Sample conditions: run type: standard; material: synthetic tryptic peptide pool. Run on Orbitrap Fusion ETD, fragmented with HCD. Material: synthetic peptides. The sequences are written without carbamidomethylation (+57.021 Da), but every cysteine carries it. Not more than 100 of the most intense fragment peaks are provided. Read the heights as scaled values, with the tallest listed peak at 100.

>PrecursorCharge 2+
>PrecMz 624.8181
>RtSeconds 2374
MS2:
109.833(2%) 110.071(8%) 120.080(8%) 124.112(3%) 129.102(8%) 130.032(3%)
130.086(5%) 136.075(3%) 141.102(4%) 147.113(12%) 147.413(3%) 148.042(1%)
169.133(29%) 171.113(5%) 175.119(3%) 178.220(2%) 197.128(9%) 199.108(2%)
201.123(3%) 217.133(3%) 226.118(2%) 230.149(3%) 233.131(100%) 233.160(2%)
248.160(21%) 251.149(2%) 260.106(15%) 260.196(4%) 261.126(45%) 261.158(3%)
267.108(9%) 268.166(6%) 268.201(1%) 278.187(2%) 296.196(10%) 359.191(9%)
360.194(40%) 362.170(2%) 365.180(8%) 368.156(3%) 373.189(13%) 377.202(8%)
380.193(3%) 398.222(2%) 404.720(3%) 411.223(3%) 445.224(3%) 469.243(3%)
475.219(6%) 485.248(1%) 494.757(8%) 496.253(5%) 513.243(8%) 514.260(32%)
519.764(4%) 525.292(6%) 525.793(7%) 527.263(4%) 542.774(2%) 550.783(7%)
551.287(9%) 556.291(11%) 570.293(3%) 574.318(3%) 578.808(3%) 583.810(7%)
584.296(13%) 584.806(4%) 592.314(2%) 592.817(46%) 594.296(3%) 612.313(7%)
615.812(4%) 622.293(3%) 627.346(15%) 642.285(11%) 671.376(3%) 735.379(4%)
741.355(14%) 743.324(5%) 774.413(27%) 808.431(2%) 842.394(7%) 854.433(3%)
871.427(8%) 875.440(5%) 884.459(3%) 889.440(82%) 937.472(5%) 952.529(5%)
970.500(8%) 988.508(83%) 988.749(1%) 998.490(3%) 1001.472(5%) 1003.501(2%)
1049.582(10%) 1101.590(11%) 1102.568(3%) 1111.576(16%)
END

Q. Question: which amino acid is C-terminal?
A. K = lysine.

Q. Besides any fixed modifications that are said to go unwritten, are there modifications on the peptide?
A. Yes, this peptide has oxidation on M1.

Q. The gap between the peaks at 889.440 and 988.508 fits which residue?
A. The distance between the peaks is 99.068, which fits the residue mass of valine (V), 99.068.

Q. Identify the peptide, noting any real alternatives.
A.
* M[Oxidation]LVDFLHETK: confident

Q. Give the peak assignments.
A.
  147.11 y1
  248.16 y2
  377.20 y3
  514.26 y4
  627.35 y5
  774.41 y6
  889.44 y7
  445.22 y7^2+
  988.51 y8
  494.76 y8^2+
  1101.59 y9
  261.13 b2
  360.19 b3
  475.22 b4
  622.29 b5
  735.38 b6
  1001.47 b8
  129.10 y1-18
  130.09 y1-17
  230.15 y2-18
  359.19 y3-18
  496.25 y4-18
  871.43 y7-18
  970.50 y8-18
  197.13 b2-64
  296.20 b3-64
  411.22 b4-64
  671.38 b6-64
  808.43 b7-64
  937.47 b8-64
  233.13 a2
  594.30 a5
  592.82 prec-64^2+
  615.81 prec-18^2+
  251.15 int(LH)
  261.16 int(FL)
  267.11 int(HE)
  362.17 int(VDF)
  368.16 int(HET)
  380.19 int(LHE)
  398.22 int(FLH)
  513.24 int(DFLH)
  527.26 int(FLHE)
  110.07 H immonium
  120.08 F immonium